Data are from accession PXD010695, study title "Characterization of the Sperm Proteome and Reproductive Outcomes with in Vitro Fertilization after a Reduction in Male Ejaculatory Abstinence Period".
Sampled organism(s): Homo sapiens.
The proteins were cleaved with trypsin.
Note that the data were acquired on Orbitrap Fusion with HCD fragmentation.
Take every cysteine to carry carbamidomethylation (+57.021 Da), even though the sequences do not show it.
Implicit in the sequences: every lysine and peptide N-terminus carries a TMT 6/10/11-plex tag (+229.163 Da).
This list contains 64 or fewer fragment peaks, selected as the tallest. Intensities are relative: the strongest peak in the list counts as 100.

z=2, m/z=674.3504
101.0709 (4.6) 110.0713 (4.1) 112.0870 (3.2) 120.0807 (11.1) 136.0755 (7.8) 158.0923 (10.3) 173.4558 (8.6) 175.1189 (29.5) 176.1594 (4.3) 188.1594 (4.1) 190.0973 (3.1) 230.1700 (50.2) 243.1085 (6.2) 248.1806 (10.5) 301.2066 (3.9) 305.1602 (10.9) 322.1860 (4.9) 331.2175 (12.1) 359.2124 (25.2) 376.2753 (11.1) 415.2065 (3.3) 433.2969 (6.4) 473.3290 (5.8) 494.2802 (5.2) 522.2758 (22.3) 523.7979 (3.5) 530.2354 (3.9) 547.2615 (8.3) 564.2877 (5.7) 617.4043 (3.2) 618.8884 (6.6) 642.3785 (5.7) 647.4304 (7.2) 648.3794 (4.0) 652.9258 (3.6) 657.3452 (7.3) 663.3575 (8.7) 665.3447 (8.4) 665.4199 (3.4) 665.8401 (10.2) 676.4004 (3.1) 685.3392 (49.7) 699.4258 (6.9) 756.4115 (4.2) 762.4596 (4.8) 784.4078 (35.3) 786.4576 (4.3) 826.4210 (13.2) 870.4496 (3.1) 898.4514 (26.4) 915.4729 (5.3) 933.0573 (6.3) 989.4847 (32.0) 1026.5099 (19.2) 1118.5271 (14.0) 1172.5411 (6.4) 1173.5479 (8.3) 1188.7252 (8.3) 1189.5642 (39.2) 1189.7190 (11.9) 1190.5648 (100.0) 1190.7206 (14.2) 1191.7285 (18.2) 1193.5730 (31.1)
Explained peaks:
ion	m/z
y1 +R	175.1189
y2 +F	322.1860
y4 +NQ	564.2877
y5 +V	663.3575
y6 +Y	826.4210
y7 +Y	989.4847
b1 +E	359.2124
b2 +Y	522.2758
b3 +Y	685.3392
b4 +V	784.4078
b5 +N	898.4514
b6 +Q	1026.5099
y1-NH3	158.0923
y2-NH3	305.1602
y4-NH3	547.2615
a1	331.2175
a2	494.2802
a3	657.3452
a4	756.4115
a5	870.4496
p-H2O(2+)	665.3447
p-NH3(2+)	665.8401
int. NQ	243.1085
Q immonium	101.0709
R-NH3 immonium	112.0870
F immonium	120.0807
Y immonium	136.0755
whole tag	230.1700
Candidates:
1. EYYVNQFR: 99%
Calculated monoisotopic mass: 1346.6822 Da
Mass error: +3.0 ppm
Matched intensity: 53%
Source protein: RalBP1-associated Eps domain-containing protein 2 (REPS2, Q8NFH8)
Position in protein: 284-291
Taxon: Homo sapiens